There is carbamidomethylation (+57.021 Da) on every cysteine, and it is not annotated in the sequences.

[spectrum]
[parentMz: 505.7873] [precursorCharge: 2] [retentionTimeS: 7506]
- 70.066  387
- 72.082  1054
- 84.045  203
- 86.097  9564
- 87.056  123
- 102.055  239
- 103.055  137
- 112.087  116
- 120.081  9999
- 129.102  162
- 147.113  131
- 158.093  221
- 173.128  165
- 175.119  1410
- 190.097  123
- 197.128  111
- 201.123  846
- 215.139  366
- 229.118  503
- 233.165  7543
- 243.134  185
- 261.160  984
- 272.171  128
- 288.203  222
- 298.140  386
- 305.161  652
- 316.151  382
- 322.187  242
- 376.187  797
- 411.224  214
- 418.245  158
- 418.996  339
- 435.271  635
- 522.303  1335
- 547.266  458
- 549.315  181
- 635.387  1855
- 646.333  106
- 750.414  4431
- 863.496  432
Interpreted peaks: 120.081 is imm(F), 86.097 is imm(L/I), 233.165 is a2, 750.414 is y6, 635.387 is y5, 175.119 is y1, 522.303 is y4, 261.160 is b2, 201.123 is int. LS, 376.187 is b3, 305.161 is y2-NH3, 435.271 is y3, 229.118 is int. ID, 863.496 is y7, 298.140 is int. DLS-H2O, 316.151 is int. DLS, 322.187 is y2, 158.093 is y1-NH3, 173.128 is int. LS-CO, 418.245 is y3-NH3, 112.087 is imm(R-NH3)
First choice: FIDLSLFR
Est. probability: 0.99
Alternative assignments: nothing close
Mods: none
Monoisotopic mass: 1009.5597 Da
Mass error: +0.4 ppm
Matched intensity: 90%
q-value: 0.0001
Protein match: Major facilitator superfamily (MFS) profile domain-containing protein (slc16a7, A0A8C4GUE1)
Protein positions: 272-279
Taxon: Dicentrarchus labrax
Observed mass: 1009.560 Da
Order not shown by the fragments: none

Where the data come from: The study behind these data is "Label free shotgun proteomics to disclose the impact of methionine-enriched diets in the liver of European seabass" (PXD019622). This sample is of Dicentrarchus labrax origin. Sample conditions: material: liver; time: 85 days of feeding. Digest: trypsin. MS/MS acquired on Q Exactive.